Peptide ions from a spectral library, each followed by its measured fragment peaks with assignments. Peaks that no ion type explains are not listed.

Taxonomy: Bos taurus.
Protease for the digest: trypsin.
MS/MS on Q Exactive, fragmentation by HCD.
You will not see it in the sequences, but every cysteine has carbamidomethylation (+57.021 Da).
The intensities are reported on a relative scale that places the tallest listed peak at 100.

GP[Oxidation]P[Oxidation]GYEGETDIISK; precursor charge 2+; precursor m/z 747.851
(143.081, 84.8) = a(2)
(147.113, 21.2) = y(1)
(171.076, 60.2) = b(2)
(216.134, 6.5) = y(2)-H2O
(234.144, 34.6) = y(2)
(284.124, 9.1) = b(3)
(334.139, 4.2) = internal-P[Oxidation]GY
(341.146, 13.6) = b(4)
(347.229, 16.9) = y(3)
(460.314, 14.1) = y(4)
(463.185, 4.3) = internal-P[Oxidation]GYE
(476.217, 10.2) = a(5)
(486.197, 4.4) = b(5)-H2O
(504.210, 21.8) = b(5)
(575.345, 4.7) = y(5)
(633.245, 14.4) = b(6)
(662.816, 42.4) = y(12)^2
(676.390, 11.1) = y(6)
(719.339, 57.8) = y(13)^2
(738.856, 11.0) = prec-H2O^2
(739.343, 7.6) = prec-NH3^2
(862.451, 44.3) = y(8)
(973.492, 5.7) = y(9)-H2O
(991.495, 39.3) = y(9)
(1017.390, 3.7) = b(10)-H2O
(1035.392, 8.1) = b(10)
(1148.487, 7.8) = b(11)
(1154.562, 17.4) = y(10)
(1211.575, 27.2) = y(11)
(1261.553, 7.4) = b(12)
(1306.630, 4.7) = y(12)-H2O
(1324.629, 100.0) = y(12)
How sure: probable

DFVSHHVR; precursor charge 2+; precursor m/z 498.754
(175.119, 28.7) = y(1)
(235.108, 75.1) = a(2)
(263.102, 54.3) = b(2)
(274.187, 12.9) = y(2)
(274.656, 17.5) = y(4)^2
(318.172, 33.8) = y(5)^2
(362.167, 8.4) = b(3)
(367.706, 31.7) = y(6)^2
(411.246, 30.6) = y(3)
(441.242, 16.6) = y(7)^2
(489.744, 6.2) = prec-H2O^2
(548.307, 35.2) = y(4)
(617.323, 5.5) = y(5)-H2O
(635.336, 100.0) = y(5)
(734.404, 46.8) = y(6)
How sure: confident